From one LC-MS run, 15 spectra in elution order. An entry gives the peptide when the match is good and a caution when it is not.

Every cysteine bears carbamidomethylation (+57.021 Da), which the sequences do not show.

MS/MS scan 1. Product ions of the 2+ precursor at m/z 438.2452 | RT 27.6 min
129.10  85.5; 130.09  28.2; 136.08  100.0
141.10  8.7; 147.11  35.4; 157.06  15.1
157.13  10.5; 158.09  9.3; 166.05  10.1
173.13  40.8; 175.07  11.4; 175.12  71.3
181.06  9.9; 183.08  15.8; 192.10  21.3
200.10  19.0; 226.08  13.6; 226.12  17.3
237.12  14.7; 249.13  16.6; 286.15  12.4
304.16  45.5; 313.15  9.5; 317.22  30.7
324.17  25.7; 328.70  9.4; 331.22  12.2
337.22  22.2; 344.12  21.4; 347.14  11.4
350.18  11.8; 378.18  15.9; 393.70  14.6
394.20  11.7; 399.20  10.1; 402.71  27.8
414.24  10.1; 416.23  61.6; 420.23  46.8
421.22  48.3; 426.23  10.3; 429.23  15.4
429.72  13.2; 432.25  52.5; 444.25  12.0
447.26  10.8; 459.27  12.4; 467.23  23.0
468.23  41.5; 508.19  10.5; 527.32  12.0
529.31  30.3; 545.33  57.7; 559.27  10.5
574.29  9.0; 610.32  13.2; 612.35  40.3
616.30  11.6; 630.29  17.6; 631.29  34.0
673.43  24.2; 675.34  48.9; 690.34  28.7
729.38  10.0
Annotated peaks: {"147.11": "y1+ +K", "317.22": "y3+ +GL", "432.25": "y4+ +N[Deamidated]", "545.33": "y5+ +L", "673.43": "y6+ +K", "337.22": "y6++", "444.25": "b4+", "559.27": "b5+ +N[Deamidated]", "616.30": "b6+ +G", "729.38": "b7+ +L", "129.10": "y1-H2O+", "130.09": "y1-NH3+", "414.24": "y4-H2O+", "328.70": "y6-NH3++", "313.15": "b3-H2O+", "426.23": "b4-H2O+", "175.07": "a2+"}
Matches:
* SDKLN[Deamidated]GLK [high]
Molecular formula: C37H66N10O14
Bond coverage: 6 of 7
Order not fixed by the main ion series: S1-D2

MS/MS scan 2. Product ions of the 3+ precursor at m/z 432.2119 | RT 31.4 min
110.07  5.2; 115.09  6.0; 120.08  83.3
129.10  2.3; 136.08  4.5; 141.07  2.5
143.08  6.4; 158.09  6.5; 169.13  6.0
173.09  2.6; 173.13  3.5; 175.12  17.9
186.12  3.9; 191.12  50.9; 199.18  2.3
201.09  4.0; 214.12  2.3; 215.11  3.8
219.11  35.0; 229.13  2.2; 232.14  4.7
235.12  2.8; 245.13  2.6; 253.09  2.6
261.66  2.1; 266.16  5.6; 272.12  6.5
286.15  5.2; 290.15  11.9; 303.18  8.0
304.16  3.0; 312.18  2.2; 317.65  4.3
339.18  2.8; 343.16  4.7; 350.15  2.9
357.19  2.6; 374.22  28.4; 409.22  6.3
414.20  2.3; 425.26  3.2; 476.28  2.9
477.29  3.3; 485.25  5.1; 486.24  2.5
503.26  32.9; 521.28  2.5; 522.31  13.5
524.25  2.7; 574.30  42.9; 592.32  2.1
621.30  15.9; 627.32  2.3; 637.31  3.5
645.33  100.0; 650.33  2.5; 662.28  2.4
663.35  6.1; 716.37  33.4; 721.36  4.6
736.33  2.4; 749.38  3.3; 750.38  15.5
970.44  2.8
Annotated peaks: {"175.12": "y1+ +R", "409.22": "y3+ +YA", "524.25": "y4+ +D", "621.30": "y5+ +P", "736.33": "y6+ +D", "970.44": "y8+ +PH", "158.09": "y1-NH3+", "229.13": "y2-NH3+", "169.13": "a2+", "110.07": "imm(H)", "136.08": "imm(Y)"}
Matches:
* PVQPHDPDYAR [fairly high]
Molecular formula: C57H83N17O18
Bond coverage: 6 of 10
Order not fixed by the main ion series: P1-Q3, P4-H5, Y9-A10

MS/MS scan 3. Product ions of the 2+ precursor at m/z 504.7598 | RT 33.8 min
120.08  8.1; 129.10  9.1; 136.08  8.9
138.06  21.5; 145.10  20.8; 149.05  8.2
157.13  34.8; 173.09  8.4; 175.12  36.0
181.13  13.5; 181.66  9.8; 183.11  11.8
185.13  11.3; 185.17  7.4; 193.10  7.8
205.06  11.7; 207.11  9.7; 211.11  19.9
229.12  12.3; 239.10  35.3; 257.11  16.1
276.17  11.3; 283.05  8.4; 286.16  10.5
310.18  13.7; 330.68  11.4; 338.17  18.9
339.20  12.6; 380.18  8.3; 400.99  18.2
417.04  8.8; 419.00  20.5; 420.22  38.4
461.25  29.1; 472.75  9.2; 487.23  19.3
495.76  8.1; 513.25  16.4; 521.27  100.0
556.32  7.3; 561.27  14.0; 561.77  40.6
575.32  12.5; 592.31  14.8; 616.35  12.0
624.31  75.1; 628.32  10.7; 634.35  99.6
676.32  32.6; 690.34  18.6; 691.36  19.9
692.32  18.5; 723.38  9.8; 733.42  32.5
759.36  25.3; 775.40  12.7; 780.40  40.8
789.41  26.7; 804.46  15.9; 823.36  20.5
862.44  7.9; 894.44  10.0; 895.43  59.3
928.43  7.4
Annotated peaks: {"175.12": "y1+ +R", "276.17": "y2+ +T", "461.25": "y4+ +GQ", "624.31": "y5+ +Y", "723.38": "y6+ +V", "780.40": "y7+ +G", "895.43": "y8+ +N[Deamidated]", "229.12": "b2+ +IN[Deamidated]", "211.11": "b2-H2O+", "136.08": "imm(Y)"}
Matches:
* IN[Deamidated]GVYGQTR [high]
Molecular formula: C43H69N13O15
Bond coverage: 7 of 8
Order not fixed by the main ion series: G6-Q7

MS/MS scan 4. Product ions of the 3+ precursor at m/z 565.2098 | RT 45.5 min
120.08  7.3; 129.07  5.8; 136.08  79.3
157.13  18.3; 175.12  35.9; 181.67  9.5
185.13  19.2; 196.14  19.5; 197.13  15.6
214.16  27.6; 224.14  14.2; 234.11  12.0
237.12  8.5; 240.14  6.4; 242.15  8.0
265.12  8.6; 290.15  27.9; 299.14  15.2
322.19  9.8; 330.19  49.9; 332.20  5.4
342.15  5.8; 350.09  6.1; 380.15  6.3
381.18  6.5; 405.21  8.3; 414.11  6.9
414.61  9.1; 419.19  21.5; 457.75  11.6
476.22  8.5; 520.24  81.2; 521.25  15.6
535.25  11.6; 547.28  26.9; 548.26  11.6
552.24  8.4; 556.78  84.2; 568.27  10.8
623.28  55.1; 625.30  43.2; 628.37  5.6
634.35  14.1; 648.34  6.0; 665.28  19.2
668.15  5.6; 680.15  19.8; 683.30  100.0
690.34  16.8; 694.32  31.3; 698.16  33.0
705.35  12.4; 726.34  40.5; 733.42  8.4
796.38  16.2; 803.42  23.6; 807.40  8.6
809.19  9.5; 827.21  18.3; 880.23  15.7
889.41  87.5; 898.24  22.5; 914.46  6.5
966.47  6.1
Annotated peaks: {"175.12": "y1+ +R", "290.15": "y2+ +D", "419.19": "y3+ +E", "520.24": "y4+ +T", "683.30": "y5+ +Y", "342.15": "y5++", "796.38": "y6+ +L", "698.16": "b6+", "827.21": "b7+ +E", "898.24": "b8+ +A", "680.15": "b6-H2O+", "809.19": "b7-H2O+", "880.23": "b8-H2O+", "136.08": "imm(Y)"}
Matches:
* GSQQEDEALYTEDR + an iron(III) ion in place of three protons (+52.911 Da) (site open) [fairly high]

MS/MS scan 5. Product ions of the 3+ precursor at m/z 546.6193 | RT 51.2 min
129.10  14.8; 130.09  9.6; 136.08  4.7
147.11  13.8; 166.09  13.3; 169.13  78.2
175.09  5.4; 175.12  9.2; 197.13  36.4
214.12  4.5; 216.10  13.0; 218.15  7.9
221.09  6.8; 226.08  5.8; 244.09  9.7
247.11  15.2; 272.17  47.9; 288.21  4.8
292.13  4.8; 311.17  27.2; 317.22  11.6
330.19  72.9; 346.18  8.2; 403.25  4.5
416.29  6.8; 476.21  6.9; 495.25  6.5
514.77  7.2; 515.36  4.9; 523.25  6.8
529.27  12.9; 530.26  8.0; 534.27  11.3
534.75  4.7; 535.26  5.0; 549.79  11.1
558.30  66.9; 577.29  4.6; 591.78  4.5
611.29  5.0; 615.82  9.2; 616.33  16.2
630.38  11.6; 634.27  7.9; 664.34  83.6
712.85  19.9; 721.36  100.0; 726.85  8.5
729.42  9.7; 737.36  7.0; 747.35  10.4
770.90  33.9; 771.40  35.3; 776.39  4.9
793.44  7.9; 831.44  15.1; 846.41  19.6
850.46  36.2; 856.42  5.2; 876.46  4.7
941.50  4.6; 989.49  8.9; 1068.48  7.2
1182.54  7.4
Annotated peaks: {"147.11": "y1+ +K", "317.22": "y3+ +GI", "831.44": "y8+", "558.30": "y10++ +QR", "615.82": "y11++ +D", "664.34": "y12++ +P", "721.36": "y13++ +N", "770.90": "y14++ +V", "197.13": "b2+ +PV", "311.17": "b3+ +N", "523.25": "b5+ +PD", "129.10": "y1-H2O+", "130.09": "y1-NH3+", "549.79": "y10-NH3++", "712.85": "y13-NH3++", "169.13": "a2+", "495.25": "a5+", "214.12": "internal-VN", "216.10": "internal-DQ-CO", "244.09": "internal-DQ", "771.40": "y14++ isotope"}
Matches:
* PVNPDQRPSIGCGIK [high]
Molecular formula: C69H116N22O22S
Bond coverage: 8 of 14
Order not fixed by the main ion series: Q6-R7, P8-C12, G13-I14

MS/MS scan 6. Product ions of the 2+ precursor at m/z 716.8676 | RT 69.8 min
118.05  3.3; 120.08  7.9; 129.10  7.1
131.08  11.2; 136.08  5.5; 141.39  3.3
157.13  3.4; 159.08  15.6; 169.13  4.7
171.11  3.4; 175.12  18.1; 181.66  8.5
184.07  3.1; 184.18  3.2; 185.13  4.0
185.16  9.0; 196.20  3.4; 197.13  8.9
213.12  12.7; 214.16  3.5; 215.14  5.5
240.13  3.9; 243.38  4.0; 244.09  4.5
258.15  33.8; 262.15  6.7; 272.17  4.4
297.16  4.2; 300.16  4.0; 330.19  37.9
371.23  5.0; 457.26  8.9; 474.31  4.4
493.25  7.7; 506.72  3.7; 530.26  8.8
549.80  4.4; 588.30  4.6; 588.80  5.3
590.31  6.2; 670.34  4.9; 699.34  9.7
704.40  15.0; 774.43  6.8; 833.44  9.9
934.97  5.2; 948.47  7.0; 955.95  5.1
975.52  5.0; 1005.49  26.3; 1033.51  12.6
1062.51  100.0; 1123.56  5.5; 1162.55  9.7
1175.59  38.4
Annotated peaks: {"175.12": "y1+ +R", "262.15": "y2+ +S", "474.31": "y4+ +VL", "704.40": "y6+ +TE", "833.44": "y7+ +E", "948.47": "y8+ +D", "1005.49": "y9+ +G", "1062.51": "y10+ +G", "1175.59": "y11+ +L", "588.30": "y11++", "159.08": "b2+ +SA", "258.15": "b3+ +V", "371.23": "b4+ +L", "240.13": "b3-H2O+", "131.08": "a2+", "171.11": "internal-AV", "588.80": "y11++ isotope"}
Matches:
* SAVLGGDETEVLSR [high]
Molecular formula: C59H101N17O24
Bond coverage: 10 of 13
Termini: one end was not made by the enzyme
Order not fixed by the main ion series: S1-A2, T9-E10, V11-L12

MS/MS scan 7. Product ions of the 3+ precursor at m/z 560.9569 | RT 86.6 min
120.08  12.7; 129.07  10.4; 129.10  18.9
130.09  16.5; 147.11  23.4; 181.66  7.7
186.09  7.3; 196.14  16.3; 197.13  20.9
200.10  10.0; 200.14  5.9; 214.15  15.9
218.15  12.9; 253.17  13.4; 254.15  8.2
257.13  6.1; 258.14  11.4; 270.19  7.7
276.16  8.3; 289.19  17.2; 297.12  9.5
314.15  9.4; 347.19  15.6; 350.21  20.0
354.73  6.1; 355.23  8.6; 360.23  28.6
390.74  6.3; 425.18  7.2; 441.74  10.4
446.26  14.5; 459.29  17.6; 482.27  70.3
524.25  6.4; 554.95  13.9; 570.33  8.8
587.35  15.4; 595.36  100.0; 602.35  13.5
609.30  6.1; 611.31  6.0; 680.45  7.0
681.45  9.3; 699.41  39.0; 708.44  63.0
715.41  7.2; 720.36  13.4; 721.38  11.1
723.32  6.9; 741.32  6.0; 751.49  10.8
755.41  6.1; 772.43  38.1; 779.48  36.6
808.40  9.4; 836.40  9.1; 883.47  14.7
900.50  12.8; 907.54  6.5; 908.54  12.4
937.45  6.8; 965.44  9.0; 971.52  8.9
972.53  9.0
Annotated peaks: {"147.11": "y1+ +K", "276.16": "y2+ +E", "347.19": "y3+ +A", "446.26": "y4+ +V", "602.35": "y6+ +GV", "699.41": "y7+ +P", "350.21": "y7++", "611.31": "y12++", "720.36": "y14++ +AF", "129.10": "y1-H2O+", "130.09": "y1-NH3+", "258.14": "y2-H2O+", "965.44": "b9-NH3+", "214.15": "a2+", "554.95": "parent-H2O+++", "254.15": "internal-PGV", "120.08": "imm(F)"}
Matches:
* QIAFNSGLEPGVVAEK with a sodium ion in place of a proton (+21.982 Da) (unlocalised) [fairly high]

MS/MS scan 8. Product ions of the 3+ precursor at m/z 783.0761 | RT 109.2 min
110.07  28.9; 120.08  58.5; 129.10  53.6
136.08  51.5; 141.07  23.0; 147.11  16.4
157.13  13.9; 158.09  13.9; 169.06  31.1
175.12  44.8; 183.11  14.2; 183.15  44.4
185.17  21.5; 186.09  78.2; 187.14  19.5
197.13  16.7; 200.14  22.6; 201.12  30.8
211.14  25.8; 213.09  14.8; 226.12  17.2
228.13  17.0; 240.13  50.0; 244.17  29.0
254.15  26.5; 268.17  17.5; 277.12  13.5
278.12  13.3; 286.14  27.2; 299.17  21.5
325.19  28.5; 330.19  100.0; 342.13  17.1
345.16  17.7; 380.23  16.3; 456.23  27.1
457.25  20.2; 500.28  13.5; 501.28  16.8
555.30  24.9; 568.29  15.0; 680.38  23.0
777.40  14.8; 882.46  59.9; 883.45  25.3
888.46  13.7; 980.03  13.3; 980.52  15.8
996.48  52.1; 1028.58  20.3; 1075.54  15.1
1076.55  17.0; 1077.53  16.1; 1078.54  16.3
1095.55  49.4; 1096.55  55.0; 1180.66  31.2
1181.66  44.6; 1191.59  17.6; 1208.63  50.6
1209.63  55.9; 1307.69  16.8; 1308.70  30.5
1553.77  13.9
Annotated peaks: {"175.12": "y1+ +R", "680.38": "y5+", "996.48": "y8+ +NSD", "1095.55": "y9+ +V", "1208.63": "y10+ +I", "1307.69": "y11+ +V", "186.09": "b2+ +AN", "299.17": "b3+ +I", "1077.53": "y9-H2O+", "169.06": "b2-NH3+", "158.09": "a2+", "228.13": "internal-LGG", "268.17": "internal-PLG", "286.14": "internal-IGD", "325.19": "internal-PLGG", "345.16": "internal-GGMV", "456.23": "internal-PLGGM", "555.30": "internal-PLGGMV", "120.08": "imm(F)", "1078.54": "y9-H2O+ isotope", "1096.55": "y9+ isotope", "1209.63": "y10+ isotope"}
Matches:
* ANIGDLPLGGMVIVNSDEFTKR as its M+1 isotope [fairly high]
Molecular formula: C102H168N28O33S
Bond coverage: 8 of 21
Order not fixed by the main ion series: A1-N2, G4-M11, N15-D17, E18-K21

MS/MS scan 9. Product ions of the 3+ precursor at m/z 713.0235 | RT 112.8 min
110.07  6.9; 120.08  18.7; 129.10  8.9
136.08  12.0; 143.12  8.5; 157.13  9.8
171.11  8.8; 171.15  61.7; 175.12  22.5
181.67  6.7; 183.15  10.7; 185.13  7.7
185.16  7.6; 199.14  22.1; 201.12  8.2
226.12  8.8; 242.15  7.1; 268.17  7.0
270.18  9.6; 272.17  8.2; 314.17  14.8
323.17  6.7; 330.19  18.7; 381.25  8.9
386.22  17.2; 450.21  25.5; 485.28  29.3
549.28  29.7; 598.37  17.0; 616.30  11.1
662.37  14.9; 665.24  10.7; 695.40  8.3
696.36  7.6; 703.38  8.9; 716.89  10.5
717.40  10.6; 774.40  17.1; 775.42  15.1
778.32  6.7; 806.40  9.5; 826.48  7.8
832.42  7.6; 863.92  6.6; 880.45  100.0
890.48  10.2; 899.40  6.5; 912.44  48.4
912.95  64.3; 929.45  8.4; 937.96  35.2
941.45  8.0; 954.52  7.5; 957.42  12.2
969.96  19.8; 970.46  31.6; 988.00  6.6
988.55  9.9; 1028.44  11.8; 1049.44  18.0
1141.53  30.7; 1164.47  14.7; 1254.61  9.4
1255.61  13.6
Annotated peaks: {"175.12": "y1+ +R", "450.21": "y4+ +GAM[Oxidation]", "549.28": "y5+ +V", "662.37": "y6+ +I", "806.40": "y14++", "863.92": "y15++ +D", "969.96": "y17++ +DP", "199.14": "b2+ +VV", "314.17": "b3+ +D", "386.22": "y4-CH4SO+", "485.28": "y5-CH4SO+", "598.37": "y6-CH4SO+", "323.17": "y6-NH3++", "774.40": "y14-CH4SO++", "937.96": "y17-CH4SO++", "171.15": "a2+", "270.18": "internal-IVG", "970.46": "y17++ isotope"}
Matches:
* VVDPDDIETLQDLIVGAM[Oxidation]R and a sodium ion in place of a proton (+21.982 Da), position not fixed by the fragments [fairly high]

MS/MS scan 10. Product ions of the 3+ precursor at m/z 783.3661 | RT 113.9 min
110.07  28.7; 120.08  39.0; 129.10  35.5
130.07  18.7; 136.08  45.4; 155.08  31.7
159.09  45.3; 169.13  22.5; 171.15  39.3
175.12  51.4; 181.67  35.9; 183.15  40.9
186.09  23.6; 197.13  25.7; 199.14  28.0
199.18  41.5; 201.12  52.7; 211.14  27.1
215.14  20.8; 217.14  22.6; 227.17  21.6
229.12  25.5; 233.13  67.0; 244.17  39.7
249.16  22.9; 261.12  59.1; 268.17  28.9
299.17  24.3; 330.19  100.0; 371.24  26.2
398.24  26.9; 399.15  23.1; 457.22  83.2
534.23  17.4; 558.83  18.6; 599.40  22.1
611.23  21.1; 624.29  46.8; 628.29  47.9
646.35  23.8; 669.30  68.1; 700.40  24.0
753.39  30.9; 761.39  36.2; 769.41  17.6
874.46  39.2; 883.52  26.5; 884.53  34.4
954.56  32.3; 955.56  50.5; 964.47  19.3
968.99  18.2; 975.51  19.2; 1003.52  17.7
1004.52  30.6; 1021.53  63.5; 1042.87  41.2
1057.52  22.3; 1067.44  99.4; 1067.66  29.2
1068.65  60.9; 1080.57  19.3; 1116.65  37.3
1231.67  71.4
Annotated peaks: {"457.22": "y4+", "229.12": "y4++", "669.30": "y6+ +PD", "1067.44": "y10+", "534.23": "y10++", "628.29": "b6+", "964.47": "b10-H2O+", "110.07": "imm(H)", "120.08": "imm(F)", "159.09": "imm(W)"}
Matches:
* SHGW[Trp->Kynurenin]GVPGLSWLPGEDPDPFGH [very low]

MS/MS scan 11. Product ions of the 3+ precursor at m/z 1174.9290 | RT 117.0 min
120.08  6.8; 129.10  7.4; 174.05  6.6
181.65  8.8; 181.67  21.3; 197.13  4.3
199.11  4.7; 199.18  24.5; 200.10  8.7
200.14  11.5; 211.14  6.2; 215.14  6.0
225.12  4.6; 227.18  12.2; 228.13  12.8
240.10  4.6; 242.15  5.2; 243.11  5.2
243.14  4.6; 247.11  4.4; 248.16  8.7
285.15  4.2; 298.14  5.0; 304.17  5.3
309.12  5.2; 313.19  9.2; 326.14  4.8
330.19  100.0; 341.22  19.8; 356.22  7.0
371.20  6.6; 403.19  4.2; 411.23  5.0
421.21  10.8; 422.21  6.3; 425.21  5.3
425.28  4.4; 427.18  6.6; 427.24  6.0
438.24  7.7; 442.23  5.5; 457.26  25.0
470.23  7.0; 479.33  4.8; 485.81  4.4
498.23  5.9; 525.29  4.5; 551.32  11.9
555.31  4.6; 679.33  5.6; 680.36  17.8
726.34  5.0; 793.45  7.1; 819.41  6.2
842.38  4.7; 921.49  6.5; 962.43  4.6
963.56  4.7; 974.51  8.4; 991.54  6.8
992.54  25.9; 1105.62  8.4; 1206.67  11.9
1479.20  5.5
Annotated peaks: {"248.16": "y2+ +TK", "438.24": "y3+ +W[Trp->Kynurenin]", "551.32": "y4+ +L", "680.36": "y5+ +E", "793.45": "y6+ +I", "992.54": "y8+ +AQ", "1105.62": "y9+ +I", "1206.67": "y10+ +T", "227.18": "b2+ +LL", "341.22": "b3+ +N", "991.54": "b10+", "129.10": "y1-H2O+", "421.21": "y3-NH3+", "974.51": "b10-NH3+", "819.41": "b16-H2O++", "199.18": "a2+", "243.11": "internal-GNA", "285.15": "internal-NLG", "313.19": "internal-IAQ", "356.22": "internal-IEL", "371.20": "internal-QIE", "120.08": "imm(F)"}
Matches:
* LLNLGNATGHPSFVM[Oxidation]SNSFANQTIAQIELW[Trp->Kynurenin]TK [low]

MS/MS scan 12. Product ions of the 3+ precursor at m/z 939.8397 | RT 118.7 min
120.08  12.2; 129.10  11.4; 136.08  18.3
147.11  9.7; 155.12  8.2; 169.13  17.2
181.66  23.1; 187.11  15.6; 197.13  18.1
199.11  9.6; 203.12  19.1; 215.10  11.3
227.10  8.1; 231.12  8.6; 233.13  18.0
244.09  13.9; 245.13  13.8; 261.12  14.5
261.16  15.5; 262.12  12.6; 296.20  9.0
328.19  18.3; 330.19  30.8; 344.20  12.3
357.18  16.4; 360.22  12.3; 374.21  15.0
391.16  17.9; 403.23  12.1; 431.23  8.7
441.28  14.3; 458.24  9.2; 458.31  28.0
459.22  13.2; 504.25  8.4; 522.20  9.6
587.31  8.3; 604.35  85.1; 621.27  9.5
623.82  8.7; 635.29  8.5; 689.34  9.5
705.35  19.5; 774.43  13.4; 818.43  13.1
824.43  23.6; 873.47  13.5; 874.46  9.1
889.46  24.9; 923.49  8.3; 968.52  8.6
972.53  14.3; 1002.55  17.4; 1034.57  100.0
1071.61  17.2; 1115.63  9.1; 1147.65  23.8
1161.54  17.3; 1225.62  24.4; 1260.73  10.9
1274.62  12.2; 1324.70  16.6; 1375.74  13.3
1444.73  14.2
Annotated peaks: {"147.11": "y1+ +K", "873.47": "y8+", "972.53": "y9+ +V", "1071.61": "y10+ +V", "187.11": "b2+ +VS", "968.52": "b8+", "1225.62": "b11+ +AAD", "1324.70": "b12+ +V", "824.43": "b15++ +PEP", "923.49": "b17++ +VV", "129.10": "y1-H2O+", "458.24": "b4-H2O+"}
Matches:
* VSVW[Trp->Kynurenin]ELLHAADVPEPVVVDEAVQLAK [very low]

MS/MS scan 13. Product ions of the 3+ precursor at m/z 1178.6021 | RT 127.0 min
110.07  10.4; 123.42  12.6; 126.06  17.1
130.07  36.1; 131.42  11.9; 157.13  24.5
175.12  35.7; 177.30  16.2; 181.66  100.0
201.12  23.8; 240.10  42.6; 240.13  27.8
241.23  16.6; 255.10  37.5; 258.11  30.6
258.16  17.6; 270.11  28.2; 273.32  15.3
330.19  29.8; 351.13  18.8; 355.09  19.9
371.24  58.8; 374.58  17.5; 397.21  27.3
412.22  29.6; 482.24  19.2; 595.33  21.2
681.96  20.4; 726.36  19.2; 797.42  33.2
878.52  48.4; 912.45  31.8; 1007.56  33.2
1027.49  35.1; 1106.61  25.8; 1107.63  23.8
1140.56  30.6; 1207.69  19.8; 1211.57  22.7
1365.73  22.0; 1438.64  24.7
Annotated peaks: {"175.12": "y1+ +R", "726.36": "y6+", "797.42": "y7+ +A", "912.45": "y8+ +D", "1140.56": "y10+ +LD", "1211.57": "y11+ +A", "201.12": "b2+ +IS", "240.13": "b3-H2O+", "110.07": "imm(H)"}
Matches:
* ISGVTEPGELSVHYPFPIADLVALDDALTYSSR as its M+1 isotope [low]

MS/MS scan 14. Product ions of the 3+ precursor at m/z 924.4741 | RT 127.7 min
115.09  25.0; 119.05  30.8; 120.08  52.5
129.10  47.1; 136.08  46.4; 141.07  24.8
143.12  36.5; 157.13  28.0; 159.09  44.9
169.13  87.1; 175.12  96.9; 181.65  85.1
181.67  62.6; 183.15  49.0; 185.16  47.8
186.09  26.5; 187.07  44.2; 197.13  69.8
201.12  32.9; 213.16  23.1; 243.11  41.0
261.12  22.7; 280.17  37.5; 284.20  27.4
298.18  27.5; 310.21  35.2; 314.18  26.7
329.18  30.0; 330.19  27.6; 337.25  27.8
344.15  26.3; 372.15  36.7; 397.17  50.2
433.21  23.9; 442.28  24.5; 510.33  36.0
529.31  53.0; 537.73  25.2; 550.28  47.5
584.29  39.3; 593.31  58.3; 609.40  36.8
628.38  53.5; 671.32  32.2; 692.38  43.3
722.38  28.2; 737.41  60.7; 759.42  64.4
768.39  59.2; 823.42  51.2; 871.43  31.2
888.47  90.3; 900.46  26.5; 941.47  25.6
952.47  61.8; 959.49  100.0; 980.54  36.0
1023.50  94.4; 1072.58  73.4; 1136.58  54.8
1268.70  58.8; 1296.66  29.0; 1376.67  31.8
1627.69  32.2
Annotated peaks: {"175.12": "y1+ +R", "593.31": "y5+", "692.38": "y6+ +V", "823.42": "y7+ +M", "952.47": "y8+ +E", "1023.50": "y9+ +A", "1136.58": "y10+ +L", "900.46": "y25+++", "187.07": "b2+ +AD", "372.15": "b4+ +GQ", "768.39": "b8+", "980.54": "b10+ +LV", "442.28": "y4-CH4SO+", "529.31": "y5-CH4SO+", "628.38": "y6-CH4SO+", "759.42": "y7-CH4SO+", "888.47": "y8-CH4SO+", "959.49": "y9-CH4SO+", "1072.58": "y10-CH4SO+", "1268.70": "y12-CH4SO+", "722.38": "y13-H2O++", "280.17": "internal-PVT-H2O", "284.20": "internal-VLA", "298.18": "internal-PVT", "310.21": "internal-PVL", "510.33": "internal-PVTVL", "609.40": "internal-PVTVLV"}
Matches:
* ADGQPVTVLVVDDEPVLAEMVSM[Oxidation]ALR as its M+1 isotope [fairly high]
Molecular formula: C119H200N30O41S2
Bond coverage: 12 of 25
Order not fixed by the main ion series: G3-Q4, P5-V8, L9-V10, V11-V16, S22-L25

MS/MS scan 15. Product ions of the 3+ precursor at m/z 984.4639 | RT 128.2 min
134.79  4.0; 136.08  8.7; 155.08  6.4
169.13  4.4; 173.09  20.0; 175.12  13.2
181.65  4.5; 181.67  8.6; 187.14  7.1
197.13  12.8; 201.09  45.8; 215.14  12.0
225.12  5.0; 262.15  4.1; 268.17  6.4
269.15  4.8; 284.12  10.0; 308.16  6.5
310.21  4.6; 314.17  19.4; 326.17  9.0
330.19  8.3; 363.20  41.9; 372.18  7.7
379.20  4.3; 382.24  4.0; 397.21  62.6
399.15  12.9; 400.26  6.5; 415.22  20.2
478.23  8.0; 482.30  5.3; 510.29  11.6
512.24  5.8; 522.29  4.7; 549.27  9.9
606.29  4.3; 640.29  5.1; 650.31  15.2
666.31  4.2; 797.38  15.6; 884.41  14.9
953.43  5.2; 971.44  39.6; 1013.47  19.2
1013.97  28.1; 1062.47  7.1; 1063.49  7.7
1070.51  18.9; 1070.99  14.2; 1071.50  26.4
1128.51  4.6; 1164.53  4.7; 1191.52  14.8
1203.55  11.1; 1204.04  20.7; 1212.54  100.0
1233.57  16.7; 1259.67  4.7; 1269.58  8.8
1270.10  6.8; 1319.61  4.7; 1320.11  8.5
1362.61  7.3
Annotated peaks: {"175.12": "y1+ +R", "262.15": "y2+ +S", "363.20": "y3+ +T", "478.23": "y4+ +D", "549.27": "y5+ +A", "650.31": "y6+ +T", "797.38": "y7+ +F", "884.41": "y8+ +S", "971.44": "y9+ +S", "1070.51": "y10+ +V", "1233.57": "y11+ +Y", "1362.61": "y12+ +E", "1013.47": "y18++", "1070.99": "y19++ +D", "1128.51": "y20++ +D", "1212.54": "y22++ +PA", "1319.61": "y24++ +TI", "201.09": "b2+ +AE", "314.17": "b3+ +L", "415.22": "b4+ +T", "953.43": "y9-H2O+", "1062.47": "y19-NH3++", "1203.55": "y22-H2O++", "1204.04": "y22-NH3++", "397.21": "b4-H2O+", "510.29": "b5-H2O+", "173.09": "a2+", "187.14": "internal-LT-CO", "197.13": "internal-LT-H2O", "215.14": "internal-LT", "284.12": "internal-PAD", "399.15": "internal-PADD", "512.24": "internal-PADDI", "640.29": "internal-PADDIQ", "136.08": "imm(Y)", "1013.97": "y18++ isotope", "1071.50": "y19++ isotope", "1320.11": "y24++ isotope"}
Matches:
* AELTIPADDIQSAIEEYVSSFTADTSR + a sodium ion in place of a proton (+21.982 Da) (site open) [fairly high]

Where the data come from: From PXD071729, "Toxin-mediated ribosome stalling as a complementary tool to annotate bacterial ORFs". The biological material was derived from Mycobacterium tuberculosis H37Rv. Protease used: trypsin. Spectrometer: Orbitrap Eclipse.